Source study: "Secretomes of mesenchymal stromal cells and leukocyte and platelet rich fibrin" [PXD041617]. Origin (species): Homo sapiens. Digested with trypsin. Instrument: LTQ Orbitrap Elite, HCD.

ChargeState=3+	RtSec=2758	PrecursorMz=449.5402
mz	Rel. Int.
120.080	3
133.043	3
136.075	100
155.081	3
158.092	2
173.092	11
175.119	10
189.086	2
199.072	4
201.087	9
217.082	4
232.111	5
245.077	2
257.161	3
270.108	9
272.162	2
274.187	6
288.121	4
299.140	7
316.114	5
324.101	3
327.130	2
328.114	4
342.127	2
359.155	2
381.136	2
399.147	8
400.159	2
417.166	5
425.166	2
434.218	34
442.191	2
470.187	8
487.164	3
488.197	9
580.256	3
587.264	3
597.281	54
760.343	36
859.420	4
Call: AEDTAVYYC[Carbamidomethyl]VR
Chance of being right: 0.99
PTMs: carbamidomethylation on C9
Calculated monoisotopic mass: 1345.5973 Da
Precursor mass error: +1.1 ppm
Intensity explained: 90%
Species: Homo sapiens
Residues whose order the peaks leave open: A1-E2
Annotated peaks: 133.043 [imm. C(cam)], 136.075 [imm. Y], 158.092 [y1-NH3], 173.092 [a2], 175.119 [y1], 189.086 [internal DT-CO], 199.072 [internal DT-H2O], 201.087 [b2], 217.082 [internal DT], 245.077 [internal ED], 257.161 [y2-NH3], 272.162 [internal TAV], 274.187 [y2], 288.121 [a3], 299.140 [y4^2], 316.114 [b3], 324.101 [internal YC[Carbamidomethyl]], 399.147 [b4-H2O], 417.166 [b4], 434.218 [y3], 470.187 [b5-H2O], 487.164 [internal YYC[Carbamidomethyl]], 488.197 [b5], 580.256 [y4-NH3], 587.264 [b6], 597.281 [y4], 760.343 [y5], 859.420 [y6]